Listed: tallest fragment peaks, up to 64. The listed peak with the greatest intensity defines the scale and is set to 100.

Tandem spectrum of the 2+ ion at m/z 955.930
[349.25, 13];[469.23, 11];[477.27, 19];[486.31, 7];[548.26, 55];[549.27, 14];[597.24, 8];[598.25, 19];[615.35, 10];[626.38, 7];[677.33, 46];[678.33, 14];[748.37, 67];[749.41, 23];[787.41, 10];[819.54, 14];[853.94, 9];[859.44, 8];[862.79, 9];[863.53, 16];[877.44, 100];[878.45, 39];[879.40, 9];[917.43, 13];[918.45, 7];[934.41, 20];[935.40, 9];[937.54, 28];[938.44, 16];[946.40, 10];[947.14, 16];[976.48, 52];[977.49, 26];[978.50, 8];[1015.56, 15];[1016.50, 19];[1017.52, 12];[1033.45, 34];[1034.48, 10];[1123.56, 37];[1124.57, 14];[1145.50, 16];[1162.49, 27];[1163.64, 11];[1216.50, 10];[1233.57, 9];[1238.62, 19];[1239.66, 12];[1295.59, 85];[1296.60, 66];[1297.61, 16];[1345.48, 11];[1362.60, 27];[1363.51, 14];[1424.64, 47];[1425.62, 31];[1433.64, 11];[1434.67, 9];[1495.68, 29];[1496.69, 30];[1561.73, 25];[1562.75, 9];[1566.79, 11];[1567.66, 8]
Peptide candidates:
1. ANSAAAEGDFVEAEAQSSR at M+1	good
Explained intensity: 90%
Backbone bonds with an ion: 14 of 18
Ions assigned: 349.25 -> y3 | 469.23 -> b6-NH3 | 477.27 -> y4 | 486.31 -> b6 | 548.26 -> y5 | 549.27 -> y5 isotope | 597.24 -> b7-H2O | 598.25 -> b7-NH3 | 615.35 -> b7 | 677.33 -> y6 | 678.33 -> y6 isotope | 748.37 -> y7 | 749.41 -> y7 isotope | 787.41 -> b9 | 819.54 -> y16++ | 859.44 -> y8-H2O | 877.44 -> y8 | 878.45 -> y8 isotope | 917.43 -> b10-NH3 | 918.45 -> b10-NH3 isotope | 934.41 -> b10 | 935.40 -> b10 isotope | 946.40 -> p-H2O++ | 976.48 -> y9 | 977.49 -> y9 isotope | 1015.56 -> b11-H2O | 1016.50 -> b11-NH3 | 1017.52 -> b11-NH3 isotope | 1033.45 -> b11 | 1034.48 -> b11 isotope | 1123.56 -> y10 | 1124.57 -> y10 isotope | 1145.50 -> b12-NH3 | 1162.49 -> b12 | 1163.64 -> b12 isotope | 1216.50 -> b13-NH3 | 1233.57 -> b13 | 1238.62 -> y11 | 1239.66 -> y11 isotope | 1295.59 -> y12 | 1296.60 -> y12 isotope | 1345.48 -> b14-NH3 | 1362.60 -> b14 | 1363.51 -> b14 isotope | 1424.64 -> y13 | 1425.62 -> y13 isotope | 1433.64 -> b15 | 1434.67 -> b15 isotope | 1495.68 -> y14 | 1496.69 -> y14 isotope | 1561.73 -> b16 | 1562.75 -> b16 isotope | 1566.79 -> y15 | 1567.66 -> y15 isotope

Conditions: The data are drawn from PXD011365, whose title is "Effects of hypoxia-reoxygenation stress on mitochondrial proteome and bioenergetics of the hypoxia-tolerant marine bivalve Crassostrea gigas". The biological source of the sample is Magallana gigas. Protein cleavage by trypsin. Fragments were measured at unit resolution, so match them within 0.5 m/z.